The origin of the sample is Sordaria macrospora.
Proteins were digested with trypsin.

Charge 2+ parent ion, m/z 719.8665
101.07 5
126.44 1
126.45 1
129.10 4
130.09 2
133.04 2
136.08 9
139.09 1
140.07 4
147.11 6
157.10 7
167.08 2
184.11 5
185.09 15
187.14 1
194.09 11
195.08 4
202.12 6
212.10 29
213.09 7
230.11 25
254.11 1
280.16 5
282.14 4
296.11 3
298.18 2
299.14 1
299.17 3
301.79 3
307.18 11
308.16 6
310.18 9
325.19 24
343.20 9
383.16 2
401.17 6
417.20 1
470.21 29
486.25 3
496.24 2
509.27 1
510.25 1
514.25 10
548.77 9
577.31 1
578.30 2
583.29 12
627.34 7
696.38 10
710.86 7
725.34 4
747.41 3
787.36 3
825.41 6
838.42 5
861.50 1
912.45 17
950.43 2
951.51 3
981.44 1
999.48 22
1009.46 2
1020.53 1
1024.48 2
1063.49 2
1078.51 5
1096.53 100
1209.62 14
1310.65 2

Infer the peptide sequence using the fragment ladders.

The precursor has m/z 719.8665 and charge 2+, which gives a neutral mass of 1437.718 Da.

The y series goes from the C-terminus, and its starting value is water plus a proton (19.018):
y1 147.11: +128.09 = K
y2 310.18: +163.07 = Y
y3 470.21: +160.03 = C(+57.02)
y4 583.29: +113.08 = L/I
y5 696.38: +113.09 = L/I
y6 825.41: +129.03 = E
y7 912.45: +87.04 = S
y8 999.48: +87.03 = S
y9 1096.53: +97.05 = P
y10 1209.62: +113.09 = L/I
Subtract the last y ion from the whole peptide (MH+): 229.11 = perhaps Q + T (order unknown)

We read the b series from the N-terminus, starting from a proton (1.007):
b2 230.11: +229.10 = perhaps Q + T (order unknown)
b3 343.20: +113.09 = L/I

Together the steps give [229.10 Da]LPSSELLC(+57.02)YK, with each open stretch written as its mass. Any L could be I.

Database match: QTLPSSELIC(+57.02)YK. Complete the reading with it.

229.10 = QT (calculated 229.106)
Peptide mass: 1437.717 Da (calculated).

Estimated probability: 99%
Peaks accounted for:
  1096.53 y9
  470.21 y3
  212.10 b2-H2O
  230.11 b2
  325.19 b3-H2O
  999.48 y8
  912.45 y7
  185.09 internal-PS
  1209.62 y10
  583.29 y4
  514.25 internal-PSSEL
  696.38 y5
  136.08 immonium Y
  343.20 b3
  310.18 y2
  548.77 y9++
  213.09 b2-NH3
  157.10 internal-PS-CO
  710.86 precursor-H2O++
  627.34 internal-PSSELI
  401.17 internal-PSSE
  202.12 a2
  825.41 y6
  147.11 y1
  101.07 a1
  838.42 b8-H2O
  1078.51 y9-H2O
  280.16 internal-LPS-H2O
  129.10 y1-H2O
  725.34 b7-H2O
  951.51 b9-H2O
  298.18 internal-LPS
  167.08 internal-PS-H2O
  133.04 immonium C(cam)
  130.09 y1-NH3
  510.25 b5-NH3
  417.20 internal-SSEL
  509.27 b5-H2O